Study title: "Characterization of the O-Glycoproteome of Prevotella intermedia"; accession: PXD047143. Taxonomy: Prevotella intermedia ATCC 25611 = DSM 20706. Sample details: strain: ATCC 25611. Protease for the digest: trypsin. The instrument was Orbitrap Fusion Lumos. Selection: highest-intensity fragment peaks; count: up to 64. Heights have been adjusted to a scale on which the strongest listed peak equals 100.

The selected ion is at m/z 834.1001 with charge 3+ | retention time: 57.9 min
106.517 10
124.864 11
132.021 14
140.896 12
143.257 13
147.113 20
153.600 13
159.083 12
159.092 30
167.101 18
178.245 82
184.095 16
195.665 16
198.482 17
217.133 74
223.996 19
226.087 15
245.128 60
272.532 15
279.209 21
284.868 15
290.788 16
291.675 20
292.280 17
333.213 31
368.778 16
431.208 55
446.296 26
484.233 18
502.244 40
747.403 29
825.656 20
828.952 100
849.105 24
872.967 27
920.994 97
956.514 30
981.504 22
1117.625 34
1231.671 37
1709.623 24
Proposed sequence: ASPFWAPSPSQLNK[Carboxymethyl]ALWDLSVK [0.40]
Measured neutral mass: 2499.278 Da
Annotation: y1+ at 147.113; imm. W at 159.092; y3+ at 333.213; internal PFW at 431.208; y4+ at 446.296; internal PFWA at 502.244; y6+ at 747.403; y14++ at 828.952; y16++ at 920.994; y17++ at 956.514; y9+ at 1117.625; y10+ at 1231.671